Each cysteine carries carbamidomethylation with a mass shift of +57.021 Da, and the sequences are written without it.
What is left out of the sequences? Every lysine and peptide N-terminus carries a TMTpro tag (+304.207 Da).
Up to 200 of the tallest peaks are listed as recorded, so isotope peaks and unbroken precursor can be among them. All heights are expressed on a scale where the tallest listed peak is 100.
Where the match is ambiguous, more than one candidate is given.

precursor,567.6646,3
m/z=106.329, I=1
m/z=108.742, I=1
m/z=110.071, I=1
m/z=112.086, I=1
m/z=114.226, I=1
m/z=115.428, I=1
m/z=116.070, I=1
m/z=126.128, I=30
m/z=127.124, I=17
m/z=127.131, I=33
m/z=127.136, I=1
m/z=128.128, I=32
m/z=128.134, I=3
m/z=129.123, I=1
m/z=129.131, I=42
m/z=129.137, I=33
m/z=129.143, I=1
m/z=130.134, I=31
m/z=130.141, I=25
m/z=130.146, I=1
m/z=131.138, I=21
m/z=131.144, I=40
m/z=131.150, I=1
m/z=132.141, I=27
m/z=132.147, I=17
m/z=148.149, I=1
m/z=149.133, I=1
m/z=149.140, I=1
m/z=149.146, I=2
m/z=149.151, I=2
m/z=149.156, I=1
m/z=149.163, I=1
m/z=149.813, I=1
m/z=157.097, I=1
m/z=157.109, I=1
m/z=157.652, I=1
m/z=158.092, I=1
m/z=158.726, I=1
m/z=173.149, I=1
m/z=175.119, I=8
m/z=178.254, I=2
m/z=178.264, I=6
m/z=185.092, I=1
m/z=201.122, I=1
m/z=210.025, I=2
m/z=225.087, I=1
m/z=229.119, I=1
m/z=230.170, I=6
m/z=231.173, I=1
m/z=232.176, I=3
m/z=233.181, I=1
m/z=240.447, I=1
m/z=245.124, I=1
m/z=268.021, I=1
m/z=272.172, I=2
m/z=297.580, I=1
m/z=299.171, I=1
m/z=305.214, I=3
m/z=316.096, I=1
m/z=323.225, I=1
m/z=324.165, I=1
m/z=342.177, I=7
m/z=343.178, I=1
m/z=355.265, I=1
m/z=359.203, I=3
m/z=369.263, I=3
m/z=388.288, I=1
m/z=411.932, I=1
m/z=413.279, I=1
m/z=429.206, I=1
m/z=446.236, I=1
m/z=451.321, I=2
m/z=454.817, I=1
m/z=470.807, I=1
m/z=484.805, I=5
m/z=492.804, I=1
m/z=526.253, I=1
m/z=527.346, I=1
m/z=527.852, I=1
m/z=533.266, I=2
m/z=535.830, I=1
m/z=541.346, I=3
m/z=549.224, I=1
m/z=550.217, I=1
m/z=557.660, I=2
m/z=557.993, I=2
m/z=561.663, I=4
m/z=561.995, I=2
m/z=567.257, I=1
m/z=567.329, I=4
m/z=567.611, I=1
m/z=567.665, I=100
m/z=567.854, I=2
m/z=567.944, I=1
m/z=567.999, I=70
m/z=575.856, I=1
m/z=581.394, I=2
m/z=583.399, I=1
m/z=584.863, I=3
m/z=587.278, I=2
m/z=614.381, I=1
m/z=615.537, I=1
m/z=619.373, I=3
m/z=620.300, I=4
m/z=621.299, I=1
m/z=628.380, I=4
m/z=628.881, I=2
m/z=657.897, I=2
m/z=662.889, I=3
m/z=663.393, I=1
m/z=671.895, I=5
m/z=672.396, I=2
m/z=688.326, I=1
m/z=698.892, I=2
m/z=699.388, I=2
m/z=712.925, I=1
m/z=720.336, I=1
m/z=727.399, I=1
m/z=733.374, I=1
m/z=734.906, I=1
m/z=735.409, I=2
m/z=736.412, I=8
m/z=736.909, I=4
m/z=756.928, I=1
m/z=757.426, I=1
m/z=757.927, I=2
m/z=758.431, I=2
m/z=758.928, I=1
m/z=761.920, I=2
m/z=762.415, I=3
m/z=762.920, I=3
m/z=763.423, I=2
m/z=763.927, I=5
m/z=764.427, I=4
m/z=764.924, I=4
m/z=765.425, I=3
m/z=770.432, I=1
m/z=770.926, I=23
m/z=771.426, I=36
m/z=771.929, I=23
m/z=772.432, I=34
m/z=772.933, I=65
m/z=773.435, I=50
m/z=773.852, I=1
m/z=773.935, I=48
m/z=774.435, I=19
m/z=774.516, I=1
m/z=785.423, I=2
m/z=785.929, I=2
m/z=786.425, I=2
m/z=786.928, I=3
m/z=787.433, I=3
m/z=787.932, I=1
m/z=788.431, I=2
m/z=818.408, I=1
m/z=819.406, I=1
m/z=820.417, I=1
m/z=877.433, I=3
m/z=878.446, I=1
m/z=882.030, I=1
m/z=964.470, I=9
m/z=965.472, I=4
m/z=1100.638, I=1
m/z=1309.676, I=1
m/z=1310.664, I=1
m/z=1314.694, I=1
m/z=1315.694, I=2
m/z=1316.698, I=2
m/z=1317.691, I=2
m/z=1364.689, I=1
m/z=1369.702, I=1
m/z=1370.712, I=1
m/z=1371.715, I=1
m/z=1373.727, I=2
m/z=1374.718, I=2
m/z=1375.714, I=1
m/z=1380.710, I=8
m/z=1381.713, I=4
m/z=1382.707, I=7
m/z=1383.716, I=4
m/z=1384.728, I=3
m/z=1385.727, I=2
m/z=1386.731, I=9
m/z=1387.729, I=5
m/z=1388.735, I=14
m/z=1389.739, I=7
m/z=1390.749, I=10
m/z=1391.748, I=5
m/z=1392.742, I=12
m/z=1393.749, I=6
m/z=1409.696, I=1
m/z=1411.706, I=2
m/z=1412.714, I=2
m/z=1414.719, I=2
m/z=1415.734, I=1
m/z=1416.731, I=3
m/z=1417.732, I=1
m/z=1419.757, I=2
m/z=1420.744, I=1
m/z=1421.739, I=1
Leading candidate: KSGSISSSPSR - 0.99
Molecular formula: C59[13C]14H127N17[15N]4O24 | Calculated mass: 1699.9714 Da | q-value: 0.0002 | Protein: Delta(14)-sterol reductase LBR (Lbr, Q3U9G9) | Taxon: Mus musculus | Precursor neutral mass: 1699.972 Da | Order not fixed by the main ion series: P9-S10
Peaks accounted for:
175.119  y1
359.203  y3
446.236  y4
533.266  y5
620.300  y6
820.417  y8
877.433  y9
964.470  y10
369.263  b1(2+)
484.805  b4(2+)
541.346  b5(2+)
584.863  b6(2+)
628.380  b7(2+)
671.895  b8(2+)
157.109  y1-H2O
158.092  y1-NH3
245.124  y2-NH3
342.177  y3-NH3
429.206  y4-NH3
575.856  b6-H2O(2+)
619.373  b7-H2O(2+)
662.889  b8-H2O(2+)
561.663  parent-H2O(3+)
567.665  parent(3+)
112.086  imm(R-NH3)
305.214  intact tag
126.128  tag reporter
127.124  tag reporter
127.131  tag reporter
127.136  tag reporter
128.128  tag reporter
128.134  tag reporter
129.131  tag reporter
129.137  tag reporter
129.143  tag reporter
130.134  tag reporter
130.141  tag reporter
130.146  tag reporter
131.138  tag reporter
131.144  tag reporter
131.150  tag reporter
132.141  tag reporter
132.147  tag reporter
343.178  y3-NH3 M+1
561.995  parent-H2O(3+) M+1
567.999  parent(3+) M+1
621.299  y6 M+1
628.881  b7(2+) M+1
663.393  b8-H2O(2+) M+1
672.396  b8(2+) M+1
965.472  y10 M+1

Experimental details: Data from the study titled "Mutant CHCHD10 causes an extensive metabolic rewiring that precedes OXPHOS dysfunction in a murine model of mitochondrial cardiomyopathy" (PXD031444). Origin (species): Mus musculus. Sample details: material: heart. Enzyme used for proteolysis: trypsin. The mass spectrometer used was Orbitrap Fusion Lumos, with HCD as the fragmentation method.